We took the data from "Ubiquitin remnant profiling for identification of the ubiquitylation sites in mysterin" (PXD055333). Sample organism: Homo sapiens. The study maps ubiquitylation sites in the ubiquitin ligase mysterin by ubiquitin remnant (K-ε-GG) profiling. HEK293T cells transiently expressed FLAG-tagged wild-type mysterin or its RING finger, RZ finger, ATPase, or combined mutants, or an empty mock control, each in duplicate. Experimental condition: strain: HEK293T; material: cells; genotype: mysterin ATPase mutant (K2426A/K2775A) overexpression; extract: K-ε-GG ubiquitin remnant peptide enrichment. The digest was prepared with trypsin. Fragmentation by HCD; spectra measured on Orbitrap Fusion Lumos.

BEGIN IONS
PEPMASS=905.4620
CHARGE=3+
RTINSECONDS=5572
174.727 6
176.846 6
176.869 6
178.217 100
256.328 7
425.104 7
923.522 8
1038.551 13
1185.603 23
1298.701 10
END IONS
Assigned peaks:
- 923.522: y_8
- 1038.551: y_9
- 1185.603: y_10
- 1298.701: y_11
Suggested sequence: LPLSTTSNEAC(cam)K(gg)LFDATLTQYVK [60%] or none of these [40%]